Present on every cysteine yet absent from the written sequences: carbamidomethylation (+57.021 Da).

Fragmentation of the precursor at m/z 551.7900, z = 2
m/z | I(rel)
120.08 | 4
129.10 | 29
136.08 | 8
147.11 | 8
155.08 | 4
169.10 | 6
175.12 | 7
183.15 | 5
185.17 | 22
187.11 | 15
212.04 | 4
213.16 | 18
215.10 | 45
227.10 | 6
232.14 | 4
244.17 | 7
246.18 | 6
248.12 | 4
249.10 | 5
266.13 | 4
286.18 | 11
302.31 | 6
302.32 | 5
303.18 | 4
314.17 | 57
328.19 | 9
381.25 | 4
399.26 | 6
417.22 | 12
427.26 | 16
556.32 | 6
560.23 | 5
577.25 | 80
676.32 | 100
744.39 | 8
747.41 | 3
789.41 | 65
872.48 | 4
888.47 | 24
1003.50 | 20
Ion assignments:
175.12  y1 +R
232.14  y2 +G
303.18  y3 +A
417.22  y4 +N
577.25  y5 +C
676.32  y6 +V
789.41  y7 +L
888.47  y8 +V
1003.50  y9 +D
215.10  b2 +VD
314.17  b3 +V
427.26  b4 +L
560.23  y5-NH3
187.11  a2
286.18  a3
399.26  a4
185.17  internal VL-CO
213.16  internal VL
328.19  internal DVL
Sequences that fit: {"VDVLVCNAGR": "99%"}
Modifications: only the fixed ones; Elemental formula: C45H79N15O15S; Calculated mass: 1101.5601 Da; Error: +4.9 ppm; Share of listed intensity explained: 79%; Bond coverage: 9 of 9; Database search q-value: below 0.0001

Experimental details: This sample is of Bos taurus origin. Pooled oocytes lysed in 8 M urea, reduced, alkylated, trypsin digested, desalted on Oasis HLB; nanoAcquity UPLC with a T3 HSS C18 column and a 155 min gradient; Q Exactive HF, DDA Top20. Proteins were cut into peptides with trypsin.